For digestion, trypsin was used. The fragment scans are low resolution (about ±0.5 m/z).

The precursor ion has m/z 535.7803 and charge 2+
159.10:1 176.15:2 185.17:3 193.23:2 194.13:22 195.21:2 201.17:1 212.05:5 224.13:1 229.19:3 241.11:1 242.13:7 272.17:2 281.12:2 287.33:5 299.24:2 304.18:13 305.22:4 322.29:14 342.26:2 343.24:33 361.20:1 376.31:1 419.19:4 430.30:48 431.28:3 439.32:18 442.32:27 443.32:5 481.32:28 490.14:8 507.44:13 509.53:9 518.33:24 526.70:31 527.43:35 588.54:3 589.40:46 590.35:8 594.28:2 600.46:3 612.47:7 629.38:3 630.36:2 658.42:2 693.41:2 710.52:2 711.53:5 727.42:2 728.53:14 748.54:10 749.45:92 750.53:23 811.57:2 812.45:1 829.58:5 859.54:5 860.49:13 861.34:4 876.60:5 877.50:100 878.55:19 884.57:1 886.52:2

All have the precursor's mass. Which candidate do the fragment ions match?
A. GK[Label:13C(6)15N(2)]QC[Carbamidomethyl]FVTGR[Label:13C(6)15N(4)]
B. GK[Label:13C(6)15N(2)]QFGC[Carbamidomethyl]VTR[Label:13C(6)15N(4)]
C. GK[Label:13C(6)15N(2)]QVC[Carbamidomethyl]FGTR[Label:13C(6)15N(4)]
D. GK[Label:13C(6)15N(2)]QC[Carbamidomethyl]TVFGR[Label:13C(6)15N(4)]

A
Matching b and y ions: 15 for A, 11 for B, 12 for C and 12 for D.

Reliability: very high
Fragment annotation:
y1+ 185.17
y2+ 242.13
y3+ 343.24
y4+ 442.32
y5+ 589.40
y6+ 749.45
y7+ 877.50
y7++ 439.32
y8++ 507.44
b2+ 194.13
b3+ 322.29
b5+ 629.38
b6+ 728.53
b7+ 829.58
b8+ 886.52
y7-H2O+ 859.54
y7-NH3+ 860.49
y7-H2O++ 430.30
b3-H2O+ 304.18
b5-NH3+ 612.47
b6-H2O+ 710.52
b6-NH3+ 711.53
b7-H2O+ 811.57
prec-H2O++ 526.70
y4+ iso1 443.32
y5+ iso1 590.35
y6+ iso1 750.53
y7-NH3+ iso1 861.34
y7+ iso1 878.55